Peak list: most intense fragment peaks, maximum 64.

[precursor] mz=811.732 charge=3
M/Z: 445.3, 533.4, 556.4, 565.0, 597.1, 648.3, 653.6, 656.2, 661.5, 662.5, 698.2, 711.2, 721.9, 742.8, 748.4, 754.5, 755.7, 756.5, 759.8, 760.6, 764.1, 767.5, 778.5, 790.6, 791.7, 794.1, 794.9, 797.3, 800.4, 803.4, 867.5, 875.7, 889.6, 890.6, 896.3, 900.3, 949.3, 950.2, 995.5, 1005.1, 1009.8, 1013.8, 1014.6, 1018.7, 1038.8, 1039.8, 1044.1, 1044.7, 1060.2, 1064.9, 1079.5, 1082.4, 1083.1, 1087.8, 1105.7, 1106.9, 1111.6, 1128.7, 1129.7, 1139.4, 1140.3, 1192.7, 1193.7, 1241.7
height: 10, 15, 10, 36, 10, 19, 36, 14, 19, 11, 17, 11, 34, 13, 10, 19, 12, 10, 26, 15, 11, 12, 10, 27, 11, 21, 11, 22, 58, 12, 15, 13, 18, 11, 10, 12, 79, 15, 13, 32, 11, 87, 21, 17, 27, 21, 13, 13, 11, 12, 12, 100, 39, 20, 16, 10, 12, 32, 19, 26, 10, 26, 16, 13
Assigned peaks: [(533.4, "y5+"), (661.5, "y6+ +K"), (790.6, "y7+ +E"), (889.6, "y8+ +V"), (1018.7, "y9+ +E"), (1105.7, "y10+ +S"), (1192.7, "y11+ +S"), (597.1, "y11++"), (653.6, "y12++ +L"), (711.2, "y13++ +D"), (767.5, "y14++ +L"), (875.7, "y16++ +ES"), (949.3, "y17++ +F"), (1013.8, "y18++ +E"), (1082.4, "y19++ +H"), (721.9, "y19+++"), (1139.4, "y20++ +N"), (1128.7, "b9+"), (565.0, "b9++"), (1241.7, "b10+ +L"), (1044.1, "b18++"), (1087.8, "b19++ +S"), (764.1, "b13-H2O++"), (791.7, "y7+ isotope"), (890.6, "y8+ isotope"), (1129.7, "b9+ isotope"), (1193.7, "y11+ isotope")]
Hits: {"[+57.0215]-VNHEFESLDLSSEVEKGESIK": "45%", "VNH[+57.0215]EFESLDLSSEVEKGESIK": "25%", "VNHE[+57.0215]FESLDLSSEVEKGESIK": "5%"}
Localization is not certain.

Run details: Material from Staphylococcus aureus subsp. aureus str. Newman was analysed. The sample: strain: Newman; material: cells; medium: chemically defined medium without methionine; treatment: methionine addition after methionine deprivation; dose: 10 mM methionine; time: 240 min after methionine addition; method: Orbitrap Elite, label-free. For digestion, trypsin was used. The fragments were produced by CID. Expect fragment mass errors of up to 0.5 m/z.